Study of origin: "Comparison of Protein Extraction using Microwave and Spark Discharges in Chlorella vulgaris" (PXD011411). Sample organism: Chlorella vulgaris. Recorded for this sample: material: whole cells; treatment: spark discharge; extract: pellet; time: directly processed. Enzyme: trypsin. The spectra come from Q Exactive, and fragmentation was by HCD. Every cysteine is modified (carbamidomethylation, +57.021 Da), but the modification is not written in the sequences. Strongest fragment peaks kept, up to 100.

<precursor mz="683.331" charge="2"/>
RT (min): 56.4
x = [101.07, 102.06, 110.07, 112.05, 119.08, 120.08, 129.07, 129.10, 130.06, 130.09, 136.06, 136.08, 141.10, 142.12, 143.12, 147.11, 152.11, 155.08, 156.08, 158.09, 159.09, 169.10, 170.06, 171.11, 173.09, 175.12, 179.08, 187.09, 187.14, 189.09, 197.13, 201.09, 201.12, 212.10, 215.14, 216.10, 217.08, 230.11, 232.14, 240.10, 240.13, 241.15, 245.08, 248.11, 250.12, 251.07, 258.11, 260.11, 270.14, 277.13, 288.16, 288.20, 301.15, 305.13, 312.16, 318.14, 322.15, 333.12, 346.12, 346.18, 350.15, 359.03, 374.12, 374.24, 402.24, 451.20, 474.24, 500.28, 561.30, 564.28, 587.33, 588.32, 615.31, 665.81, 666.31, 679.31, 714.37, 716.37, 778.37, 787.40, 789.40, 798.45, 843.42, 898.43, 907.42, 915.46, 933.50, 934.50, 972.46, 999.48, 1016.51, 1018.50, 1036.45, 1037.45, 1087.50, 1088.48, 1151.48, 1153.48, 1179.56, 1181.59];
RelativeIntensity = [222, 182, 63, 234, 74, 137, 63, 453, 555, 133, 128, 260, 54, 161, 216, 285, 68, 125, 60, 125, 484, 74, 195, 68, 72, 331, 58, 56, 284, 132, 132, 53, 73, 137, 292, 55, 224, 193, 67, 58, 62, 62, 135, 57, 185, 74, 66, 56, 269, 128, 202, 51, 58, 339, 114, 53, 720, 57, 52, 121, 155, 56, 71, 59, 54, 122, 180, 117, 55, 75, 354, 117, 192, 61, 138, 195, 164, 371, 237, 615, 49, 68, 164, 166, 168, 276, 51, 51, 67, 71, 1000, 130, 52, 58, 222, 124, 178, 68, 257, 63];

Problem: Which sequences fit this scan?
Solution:
1. WYTQAELQNGR, probability 99%

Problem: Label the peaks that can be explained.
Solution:
y9 1016.51
a2 322.15
y7 787.40
immonium W 159.09
y6 716.37
y5 587.33
y1 175.12
y8 915.46
immonium Y 136.08
immonium Q 101.07
immonium E 102.06
y4 474.24
y8-NH3 898.43
b2 350.15
y1-NH3 158.09
b3 451.20
y3 346.18
y9-NH3 999.48
y2 232.14
internal TQA 301.15